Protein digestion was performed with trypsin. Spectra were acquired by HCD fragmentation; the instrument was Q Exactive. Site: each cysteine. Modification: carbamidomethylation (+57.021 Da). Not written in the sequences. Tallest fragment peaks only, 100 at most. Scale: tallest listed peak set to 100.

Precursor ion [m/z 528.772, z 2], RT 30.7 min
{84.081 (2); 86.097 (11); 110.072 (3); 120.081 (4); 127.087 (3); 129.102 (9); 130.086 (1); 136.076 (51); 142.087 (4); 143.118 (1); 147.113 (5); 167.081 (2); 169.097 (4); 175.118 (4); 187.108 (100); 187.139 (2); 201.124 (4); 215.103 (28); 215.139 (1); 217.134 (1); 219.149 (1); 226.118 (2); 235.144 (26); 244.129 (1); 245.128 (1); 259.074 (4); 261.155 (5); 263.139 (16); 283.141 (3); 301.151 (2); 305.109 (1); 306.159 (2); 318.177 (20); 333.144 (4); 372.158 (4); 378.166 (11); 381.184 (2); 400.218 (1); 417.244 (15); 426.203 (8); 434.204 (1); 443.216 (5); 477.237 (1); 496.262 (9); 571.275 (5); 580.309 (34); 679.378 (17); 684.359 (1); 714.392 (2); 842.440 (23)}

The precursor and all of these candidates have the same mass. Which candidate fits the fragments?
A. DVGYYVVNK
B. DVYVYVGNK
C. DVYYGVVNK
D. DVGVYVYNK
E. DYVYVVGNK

Option B.

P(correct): 99%
Explained peaks: imm. K-17 at 84.081, y1-18 at 129.102, y1-17 at 130.086, imm. Y at 136.076, y1 at 147.113, a2 at 187.108, b2 at 215.103, VY-28 internal at 235.144, y2-17 at 244.129, y2 at 261.155, VY internal at 263.139, y3-17 at 301.151, y3 at 318.177, b3 at 378.166, y4-17 at 400.218, y4 at 417.244, YVY internal at 426.203, YVGN internal at 434.204, b4 at 477.237, y5 at 580.309, y6 at 679.378, y7 at 842.440